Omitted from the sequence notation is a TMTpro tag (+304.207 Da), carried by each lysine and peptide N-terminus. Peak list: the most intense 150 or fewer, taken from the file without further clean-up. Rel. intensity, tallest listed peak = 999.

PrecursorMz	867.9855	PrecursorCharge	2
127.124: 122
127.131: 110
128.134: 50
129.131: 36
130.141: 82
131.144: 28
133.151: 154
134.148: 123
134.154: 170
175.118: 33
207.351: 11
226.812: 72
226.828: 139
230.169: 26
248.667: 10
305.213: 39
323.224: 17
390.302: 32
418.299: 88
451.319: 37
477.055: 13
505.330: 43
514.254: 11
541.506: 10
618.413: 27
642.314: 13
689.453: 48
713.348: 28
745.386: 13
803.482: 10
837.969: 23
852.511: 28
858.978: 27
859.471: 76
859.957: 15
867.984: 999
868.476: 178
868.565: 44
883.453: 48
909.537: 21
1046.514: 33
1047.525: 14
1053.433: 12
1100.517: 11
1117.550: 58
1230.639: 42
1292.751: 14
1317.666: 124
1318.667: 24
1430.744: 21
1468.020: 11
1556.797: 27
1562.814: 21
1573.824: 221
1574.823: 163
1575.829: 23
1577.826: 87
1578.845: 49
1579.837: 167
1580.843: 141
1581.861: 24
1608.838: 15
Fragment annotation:
  175.12 y1+ +R
  514.25 y4+ +AMH
  642.31 y5+ +Q
  713.35 y6+ +A
  883.45 y8+ +GI
  1046.51 y9+ +Y
  1117.55 y10+ +A
  1230.64 y11+ +I
  1317.67 y12+ +S
  418.30 b1+ +L
  505.33 b2+ +S
  618.41 b3+ +I
  689.45 b4+ +A
  852.51 b5+ +Y
  909.54 b6+ +G
  1292.75 b10+
  1100.52 y10-NH3+
  390.30 a1+
  858.98 precursor-H2O++
  859.47 precursor-NH3++
  867.98 precursor++
  305.21 tag ion
  127.12 reporter ion
  127.13 reporter ion
  128.13 reporter ion
  129.13 reporter ion
  130.14 reporter ion
  131.14 reporter ion
  133.15 reporter ion
  134.15 reporter ion
  134.15 reporter ion
  1047.53 y9+ M+1
  1318.67 y12+ M+1
Leading candidate: LSIAYGIAQAMHR
Confidence in the match: 0.99
Could also be: none
PTMs: only the fixed ones; Error: -0.4 ppm; Intensity explained: 63%; Measured neutral mass: 1733.956 Da; Order not fixed by the main ion series: M11-H12

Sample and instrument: Cleaved with trypsin. Mass spectrometer used: Orbitrap Fusion Lumos.